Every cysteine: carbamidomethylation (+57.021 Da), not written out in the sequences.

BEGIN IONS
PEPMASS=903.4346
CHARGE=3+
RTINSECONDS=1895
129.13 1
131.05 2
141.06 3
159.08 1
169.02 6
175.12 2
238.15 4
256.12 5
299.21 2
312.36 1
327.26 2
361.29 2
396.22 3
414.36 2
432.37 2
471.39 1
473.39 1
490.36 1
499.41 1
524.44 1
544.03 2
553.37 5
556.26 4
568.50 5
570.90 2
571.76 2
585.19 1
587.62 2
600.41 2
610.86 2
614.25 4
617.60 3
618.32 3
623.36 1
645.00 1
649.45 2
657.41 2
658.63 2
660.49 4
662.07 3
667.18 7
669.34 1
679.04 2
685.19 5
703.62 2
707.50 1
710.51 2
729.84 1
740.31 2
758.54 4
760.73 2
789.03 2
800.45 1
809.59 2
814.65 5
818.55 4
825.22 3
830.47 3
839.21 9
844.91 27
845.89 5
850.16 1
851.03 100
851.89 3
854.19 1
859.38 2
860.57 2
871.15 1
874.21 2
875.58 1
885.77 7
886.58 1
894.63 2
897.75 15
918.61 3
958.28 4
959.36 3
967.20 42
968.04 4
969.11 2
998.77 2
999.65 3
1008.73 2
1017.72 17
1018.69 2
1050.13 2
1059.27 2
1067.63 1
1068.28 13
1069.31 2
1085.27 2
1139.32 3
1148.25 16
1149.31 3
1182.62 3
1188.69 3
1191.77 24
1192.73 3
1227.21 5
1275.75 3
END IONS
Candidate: GTPASCTTPAENGMVVHTQTDKLHR [0.99]
PTMs: only the fixed ones
Monoisotopic mass: 2707.2806 Da
Precursor error: +0.5 ppm
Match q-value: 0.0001
Species: Methylorubrum extorquens
What each peak is: 851.03 (y23+++); 967.20 (y17++); 844.91 (y23-H2O+++); 1191.77 (y21++); 1017.72 (y18++); 1148.25 (y20++); 1068.28 (y19++); 1227.21 (y22++); 256.12 (b3); 553.37 (y4); 238.15 (b3-H2O); 556.26 (b6-H2O); 141.06 (b2-H2O); 1275.75 (y23++); 918.61 (y16++); 396.22 (b5-H2O); 131.05 (a2); 414.36 (b5); 327.26 (b4)

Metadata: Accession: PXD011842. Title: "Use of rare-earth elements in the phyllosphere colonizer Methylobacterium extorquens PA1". Source organism: Methylorubrum extorquens PA1. Enzymatic digestion was performed using trypsin. The spectra come from Orbitrap Fusion, and fragmentation was by HCD. Fragments were measured at unit resolution, so match them within 0.5 m/z.